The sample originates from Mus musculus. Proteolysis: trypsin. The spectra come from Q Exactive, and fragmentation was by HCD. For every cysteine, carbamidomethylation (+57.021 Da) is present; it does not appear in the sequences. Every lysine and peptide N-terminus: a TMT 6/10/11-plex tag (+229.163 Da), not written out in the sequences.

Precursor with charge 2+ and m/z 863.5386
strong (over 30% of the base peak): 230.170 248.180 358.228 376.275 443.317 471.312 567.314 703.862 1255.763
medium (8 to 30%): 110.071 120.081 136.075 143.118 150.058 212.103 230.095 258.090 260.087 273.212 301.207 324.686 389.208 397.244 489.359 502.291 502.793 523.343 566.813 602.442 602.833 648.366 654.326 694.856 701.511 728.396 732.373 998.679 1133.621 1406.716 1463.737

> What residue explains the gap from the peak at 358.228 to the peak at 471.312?
For a gap of 113.084, the match is leucine or isoleucine (L/I), with residue mass 113.084.

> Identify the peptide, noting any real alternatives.
#1 AGIPCPTVVLLK, 99%

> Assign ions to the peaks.
y1 (376.275), y2 (489.359), y3 (602.442), y4 (701.511), y7 (998.679), y9 (1255.763), b1 (301.207), b2 (358.228), b3 (471.312), b5 (728.396), a1 (273.212), a3 (443.317), PC-CO internal (230.095), PC internal (258.090), PTVV internal (397.244), PCPTVV internal (654.326), intact tag (230.170)